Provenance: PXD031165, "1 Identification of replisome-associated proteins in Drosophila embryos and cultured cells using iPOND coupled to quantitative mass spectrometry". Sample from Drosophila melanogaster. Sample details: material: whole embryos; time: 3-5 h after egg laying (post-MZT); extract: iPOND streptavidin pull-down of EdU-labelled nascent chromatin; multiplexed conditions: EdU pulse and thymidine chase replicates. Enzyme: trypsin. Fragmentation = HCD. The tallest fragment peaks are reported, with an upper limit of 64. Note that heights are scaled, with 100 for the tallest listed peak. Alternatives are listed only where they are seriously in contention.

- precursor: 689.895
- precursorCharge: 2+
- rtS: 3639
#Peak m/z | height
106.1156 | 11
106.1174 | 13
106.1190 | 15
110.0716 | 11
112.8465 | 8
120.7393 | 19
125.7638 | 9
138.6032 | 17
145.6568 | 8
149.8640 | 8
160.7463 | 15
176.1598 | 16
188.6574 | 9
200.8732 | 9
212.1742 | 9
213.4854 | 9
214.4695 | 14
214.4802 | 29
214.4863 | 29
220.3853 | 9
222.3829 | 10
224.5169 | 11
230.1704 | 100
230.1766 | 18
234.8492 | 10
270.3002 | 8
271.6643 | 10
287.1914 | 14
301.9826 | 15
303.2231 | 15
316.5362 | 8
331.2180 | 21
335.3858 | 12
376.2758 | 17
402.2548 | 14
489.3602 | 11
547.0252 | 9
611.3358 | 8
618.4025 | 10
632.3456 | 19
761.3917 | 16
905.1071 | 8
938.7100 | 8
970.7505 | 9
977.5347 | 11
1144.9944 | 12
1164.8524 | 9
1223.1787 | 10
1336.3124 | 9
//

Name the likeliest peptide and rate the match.
[+229.1629]-TATEEELK[+229.1629]
Probability correct: 0.99

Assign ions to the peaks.
230.1704,tag ion
331.2180,b1
632.3456,b4
376.2758,y1
761.3917,b5
303.2231,a1
402.2548,b2
489.3602,y2
977.5347,y6
618.4025,y3

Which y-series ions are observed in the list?
y1, y2, y3 and y6.

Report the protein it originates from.
Nuclear pore complex protein Nup50 (Nup50, Q7K0D8), residues 30 to 37.